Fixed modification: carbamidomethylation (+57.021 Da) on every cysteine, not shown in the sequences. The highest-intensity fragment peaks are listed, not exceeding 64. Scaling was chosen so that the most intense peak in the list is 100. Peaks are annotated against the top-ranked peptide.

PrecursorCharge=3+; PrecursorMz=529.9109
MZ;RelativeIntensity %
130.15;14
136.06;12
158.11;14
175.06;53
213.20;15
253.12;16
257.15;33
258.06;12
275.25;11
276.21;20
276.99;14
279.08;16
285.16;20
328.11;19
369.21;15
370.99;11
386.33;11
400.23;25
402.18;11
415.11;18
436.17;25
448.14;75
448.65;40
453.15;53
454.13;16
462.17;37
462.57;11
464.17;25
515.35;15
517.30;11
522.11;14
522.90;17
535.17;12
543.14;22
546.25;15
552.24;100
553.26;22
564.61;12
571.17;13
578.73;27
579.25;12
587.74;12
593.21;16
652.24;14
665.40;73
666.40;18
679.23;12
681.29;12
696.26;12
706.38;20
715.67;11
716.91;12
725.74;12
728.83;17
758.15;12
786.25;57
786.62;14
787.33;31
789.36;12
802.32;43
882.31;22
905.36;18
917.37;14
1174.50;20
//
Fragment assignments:
| m/z | ion |
|---|---|
| 175.06 | y1 |
| 453.15 | y3 |
| 552.24 | y4 |
| 665.40 | y5 |
| 802.32 | y6 |
| 402.18 | y6(2+) |
| 917.37 | y7 |
| 1174.50 | y9 |
| 587.74 | y9(2+) |
| 652.24 | y10(2+) |
| 725.74 | y11(2+) |
| 285.16 | b2 |
| 543.14 | b4 |
| 786.25 | b6 |
| 462.17 | b7(2+) |
| 436.17 | y3-17 |
| 535.17 | y4-17 |
| 716.91 | y11-18(2+) |
| 257.15 | a2 |
| 136.06 | imm(Y) |
| 454.13 | y3 iso1 |
| 553.26 | y4 iso1 |
| 666.40 | y5 iso1 |
Sequence: HFEEQDHIVYDR
Est. probability: 0.99
Chemical formula: C70H98N20O23; Theoretical neutral mass: 1586.7114 Da; Share of listed intensity explained: 49%

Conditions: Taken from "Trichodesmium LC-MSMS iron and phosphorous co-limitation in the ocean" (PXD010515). The sample under study is from Trichodesmium erythraeum IMS101. The sample: strain: IMS101. The digest was prepared with trypsin. What were the spectra measured on? Orbitrap Fusion. The fragment scans are low resolution (about ±0.5 m/z).